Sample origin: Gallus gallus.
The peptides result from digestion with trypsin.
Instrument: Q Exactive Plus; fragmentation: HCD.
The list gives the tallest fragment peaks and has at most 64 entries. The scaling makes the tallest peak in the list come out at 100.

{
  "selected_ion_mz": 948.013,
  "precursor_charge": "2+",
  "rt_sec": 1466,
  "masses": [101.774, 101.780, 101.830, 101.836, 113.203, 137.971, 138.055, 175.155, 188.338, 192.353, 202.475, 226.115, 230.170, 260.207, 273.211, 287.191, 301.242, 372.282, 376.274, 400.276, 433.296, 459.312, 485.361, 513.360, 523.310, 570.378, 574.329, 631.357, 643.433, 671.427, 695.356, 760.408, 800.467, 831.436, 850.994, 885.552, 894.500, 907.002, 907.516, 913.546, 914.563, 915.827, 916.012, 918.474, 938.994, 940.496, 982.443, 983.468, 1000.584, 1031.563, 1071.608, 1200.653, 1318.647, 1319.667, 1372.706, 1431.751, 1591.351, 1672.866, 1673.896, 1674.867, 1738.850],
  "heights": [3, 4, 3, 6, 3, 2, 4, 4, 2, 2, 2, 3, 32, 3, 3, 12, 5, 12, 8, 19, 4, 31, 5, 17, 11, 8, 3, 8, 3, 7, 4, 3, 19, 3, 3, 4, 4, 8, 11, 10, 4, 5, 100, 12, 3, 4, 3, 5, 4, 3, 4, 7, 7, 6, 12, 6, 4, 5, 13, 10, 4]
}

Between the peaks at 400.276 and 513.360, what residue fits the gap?
The two peaks differ by 113.084; this matches leucine or isoleucine (L/I), residue mass 113.084.

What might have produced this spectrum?
(tmt)-GLLGTEISAEGDM(ox)K(tmt) (prob. 0.99)

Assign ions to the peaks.
230.170 tag ion; 287.191 b1; 372.282 a2; 376.274 y1; 400.276 b2; 459.312 y2-64; 485.361 a3; 513.360 b3; 523.310 y2; 570.378 b4; 631.357 y4-64; 643.433 a5; 671.427 b5; 695.356 y4; 800.467 b6; 831.436 y6-64; 885.552 a7; 913.546 b7; 916.012 precursor-64(2+); 918.474 y7-64; 938.994 precursor-18(2+); 1000.584 b8; 1071.608 b9; 1200.653 b10; 1372.706 b12; 1431.751 y12-64